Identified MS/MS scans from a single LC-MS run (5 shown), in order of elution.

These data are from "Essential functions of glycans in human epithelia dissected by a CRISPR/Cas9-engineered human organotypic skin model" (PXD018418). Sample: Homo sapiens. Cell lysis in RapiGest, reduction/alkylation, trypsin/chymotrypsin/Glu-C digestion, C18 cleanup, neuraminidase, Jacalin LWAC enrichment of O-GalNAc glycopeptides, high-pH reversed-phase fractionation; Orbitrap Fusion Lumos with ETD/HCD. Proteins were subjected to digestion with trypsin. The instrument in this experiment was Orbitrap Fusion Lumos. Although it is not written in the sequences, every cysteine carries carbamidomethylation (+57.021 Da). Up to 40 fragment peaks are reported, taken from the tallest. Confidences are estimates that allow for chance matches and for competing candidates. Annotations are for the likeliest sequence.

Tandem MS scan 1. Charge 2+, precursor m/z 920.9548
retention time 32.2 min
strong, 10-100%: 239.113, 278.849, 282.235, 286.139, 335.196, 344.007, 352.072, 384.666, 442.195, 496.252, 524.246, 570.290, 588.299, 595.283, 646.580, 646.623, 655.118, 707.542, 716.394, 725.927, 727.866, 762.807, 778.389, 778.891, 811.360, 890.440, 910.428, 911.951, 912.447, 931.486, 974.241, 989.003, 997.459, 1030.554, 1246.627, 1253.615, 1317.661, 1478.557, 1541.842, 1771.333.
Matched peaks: y5 (588.30) | y6 +K (716.39) | y8 +SQ (931.49) | y9 +V (1030.55) | y11 +SE (1246.63) | y12 +A (1317.66) | y13^2 +H (727.87) | y14^2 +T (778.39) | b3 +IGD (286.14) | b5 +TH (524.25) | b6 +A (595.28) | b8 +SE (811.36) | b9 +V (910.43) | b10 +S (997.46) | b12 +QK (1253.62) | y5-H2O (570.29) | a5 (496.25) | precursor-H2O^2 (911.95) | precursor-NH3^2 (912.45) | TH internal (239.11) | PNTE internal (442.20) | y14^2 M+1 (778.89)
Suggested sequence: IGDTHASEVSQKPNTEK
Confidence in the match: very strong
From protein: Transport and Golgi organization protein 1 homolog (MIA3, Q5JRA6)
Cleavage: one end was not made by the enzyme
Stretches of unproven order: I1-D3, S7-E8, P13-K17

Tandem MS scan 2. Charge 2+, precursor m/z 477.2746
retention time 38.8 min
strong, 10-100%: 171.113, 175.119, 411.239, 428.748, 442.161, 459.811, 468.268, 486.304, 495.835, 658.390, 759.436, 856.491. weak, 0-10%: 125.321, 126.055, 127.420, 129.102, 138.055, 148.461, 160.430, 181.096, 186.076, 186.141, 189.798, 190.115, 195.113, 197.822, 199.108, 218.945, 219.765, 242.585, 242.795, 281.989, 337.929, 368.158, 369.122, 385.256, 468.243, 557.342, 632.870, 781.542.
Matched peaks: y1 +R (175.12) | y3 +PI (385.26) | y4 +T (486.30) | y5 +A (557.34) | y6 +T (658.39) | y7 +T (759.44) | y8 +P (856.49) | y8^2 (428.75) | b2 +PP (195.11) | b5 +TTA (468.24) | precursor-H2O^2 (468.27) | PT-CO internal (171.11) | PT-H2O internal (181.10) | PT internal (199.11)
Suggested sequence: PPTTATPIR
Confidence in the match: very strong
From protein: Fibronectin (FN1, P02751)
Cleavage: one end was not made by the enzyme
Stretches of unproven order: P7-I8

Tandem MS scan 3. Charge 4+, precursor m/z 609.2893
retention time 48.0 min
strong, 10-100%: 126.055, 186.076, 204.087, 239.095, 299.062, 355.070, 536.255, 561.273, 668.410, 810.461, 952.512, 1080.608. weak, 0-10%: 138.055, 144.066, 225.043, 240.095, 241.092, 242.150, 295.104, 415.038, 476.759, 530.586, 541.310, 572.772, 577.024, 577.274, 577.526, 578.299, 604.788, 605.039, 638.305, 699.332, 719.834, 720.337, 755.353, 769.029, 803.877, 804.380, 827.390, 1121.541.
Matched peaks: y4 (638.31) | y9 (1121.54) | y9^2 (561.27) | y10^2 +S (604.79) | y12^2 +TE (719.83) | y13^2 +A (755.35) | y14^2 +P (803.88) | y14^3 (536.26) | y20^3 (769.03) | y20^4 (577.02) | b8 (827.39) | y20^4 M+1 (577.27) | y20^4 M+2 (577.53) | y12^2 M+1 (720.34) | y14^2 M+1 (804.38)
Suggested sequence: GAPNKEETPATESPDTGLYYHR as its M+1 isotope
Confidence in the match: strong
From protein: Nucleobindin-1 (NUCB1, Q02818)
Stretches of unproven order: G1-A2, P3-T8, T11-E12, P14-L18, Y19-R22

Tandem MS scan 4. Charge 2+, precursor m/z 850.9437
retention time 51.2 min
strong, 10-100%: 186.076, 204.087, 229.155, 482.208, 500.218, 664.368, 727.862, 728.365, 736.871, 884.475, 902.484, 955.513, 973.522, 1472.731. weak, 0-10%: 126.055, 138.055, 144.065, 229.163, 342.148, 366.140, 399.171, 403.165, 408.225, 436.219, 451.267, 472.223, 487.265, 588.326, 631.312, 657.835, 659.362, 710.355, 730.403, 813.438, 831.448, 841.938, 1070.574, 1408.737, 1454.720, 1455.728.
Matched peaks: y2 +PL (229.16) | y6 (631.31) | y7 +P (728.37) | b4 (451.27) | b5 +H (588.33) | b6 +A (659.36) | b7 +A (730.40) | b8 +T (831.45) | b9 +A (902.48) | b10 +A (973.52) | b10^2 (487.27) | b11 +P (1070.57) | b13^2 +PM(+15.99) (657.84) | b15 +GT (1472.73) | b15^2 (736.87) | y7-CH4SO (664.37) | y7-H2O (710.36) | b8-H2O (813.44) | b9-H2O (884.48) | b10-H2O (955.51) | b15-CH4SO (1408.74) | b15-H2O (1454.72) | b15-H2O^2 (727.86) | precursor-H2O^2 (841.94) | PPM(+15.99) internal (342.15) | PPM(+15.99)G internal (399.17) | PM(+15.99)GT internal (403.17) | PPM(+15.99)GT internal (500.22) | b15-H2O M+1 (1455.73)
Suggested sequence: LSLHHAATAAPPM(+15.99)GTPL
Confidence in the match: very strong
From protein: Xylosyltransferase 2 (XYLT2, Q9H1B5)
Cleavage: one end was not made by the enzyme
Stretches of unproven order: L1-H4, P12-M13, G14-T15, P16-L17

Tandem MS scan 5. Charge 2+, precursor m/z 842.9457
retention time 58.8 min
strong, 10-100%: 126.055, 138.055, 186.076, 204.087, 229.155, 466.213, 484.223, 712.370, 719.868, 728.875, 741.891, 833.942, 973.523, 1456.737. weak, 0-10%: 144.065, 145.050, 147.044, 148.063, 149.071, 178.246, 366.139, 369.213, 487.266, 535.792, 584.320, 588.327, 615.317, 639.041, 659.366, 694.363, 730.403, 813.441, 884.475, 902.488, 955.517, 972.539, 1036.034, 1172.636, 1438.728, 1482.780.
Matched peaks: y2 +PL (229.16) | y6 (615.32) | y7 +P (712.37) | b5 (588.33) | b6 +A (659.37) | b7 +A (730.40) | b9 +TA (902.49) | b10 +A (973.52) | b10^2 (487.27) | b11^2 +P (535.79) | b12^2 +P (584.32) | b15 +MGT (1456.74) | b15^2 (728.88) | y4-H2O (369.21) | y7-H2O (694.36) | b8-H2O (813.44) | b9-H2O (884.48) | b10-H2O (955.52) | b15-H2O (1438.73) | b15-H2O^2 (719.87) | precursor-H2O^2 (833.94) | PPMGT internal (484.22)
Suggested sequence: LSLHHAATAAPPMGTPL
Confidence in the match: very strong
From protein: Xylosyltransferase 2 (XYLT2, Q9H1B5)
Cleavage: one end was not made by the enzyme
Stretches of unproven order: L1-H5, T8-A9, M13-T15, P16-L17